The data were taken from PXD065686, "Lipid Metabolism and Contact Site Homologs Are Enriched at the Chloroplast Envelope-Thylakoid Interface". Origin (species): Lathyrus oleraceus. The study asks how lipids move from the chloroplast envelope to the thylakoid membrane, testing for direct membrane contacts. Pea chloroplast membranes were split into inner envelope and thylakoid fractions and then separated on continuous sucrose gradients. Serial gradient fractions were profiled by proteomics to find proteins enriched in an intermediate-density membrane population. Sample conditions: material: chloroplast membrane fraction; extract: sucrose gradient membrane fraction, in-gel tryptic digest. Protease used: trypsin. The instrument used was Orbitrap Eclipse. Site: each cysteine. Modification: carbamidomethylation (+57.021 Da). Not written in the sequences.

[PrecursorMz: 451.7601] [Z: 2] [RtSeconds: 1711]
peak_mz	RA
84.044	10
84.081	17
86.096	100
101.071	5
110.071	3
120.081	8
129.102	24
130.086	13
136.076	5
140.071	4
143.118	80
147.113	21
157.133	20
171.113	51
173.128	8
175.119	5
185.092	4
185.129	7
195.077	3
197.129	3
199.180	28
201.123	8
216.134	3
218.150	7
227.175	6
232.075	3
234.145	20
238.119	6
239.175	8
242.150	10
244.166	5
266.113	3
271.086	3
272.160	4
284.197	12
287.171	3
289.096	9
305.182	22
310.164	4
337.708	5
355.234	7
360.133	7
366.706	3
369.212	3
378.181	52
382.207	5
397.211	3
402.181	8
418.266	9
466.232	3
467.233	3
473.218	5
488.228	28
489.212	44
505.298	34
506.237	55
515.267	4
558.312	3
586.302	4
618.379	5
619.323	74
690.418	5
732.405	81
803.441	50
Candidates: {"VALIQCAK": "firm, 99%"}
Elemental formula: C39H71N11O11S
Error: +0.1 ppm
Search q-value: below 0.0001
From protein: NmrA-like domain-containing protein (KIW84_050015, A0A9D4WIR4)
Location: 163-170
Fragment assignments: 84.044 immonium Q-NH3 | 84.081 immonium K-NH3 | 86.096 immonium L/I | 101.071 immonium Q | 129.102 y1-H2O | 130.086 y1-NH3 | 143.118 a2 | 147.113 y1 | 157.133 internal AL-CO | 171.113 b2 | 185.129 internal AL | 199.180 internal LI-CO | 201.123 y2-NH3 | 218.150 y2 | 227.175 internal LI | 232.075 internal CA | 242.150 internal IQ | 284.197 b3 | 289.096 internal QC | 310.164 y5^2+ | 355.234 internal LIQ | 360.133 internal QCA | 366.706 y6^2+ | 378.181 y3 | 402.181 internal IQC | 473.218 internal IQCA | 488.228 y4-H2O | 489.212 y4-NH3 | 506.237 y4 | 515.267 internal LIQC | 619.323 y5 | 732.405 y6 | 803.441 y7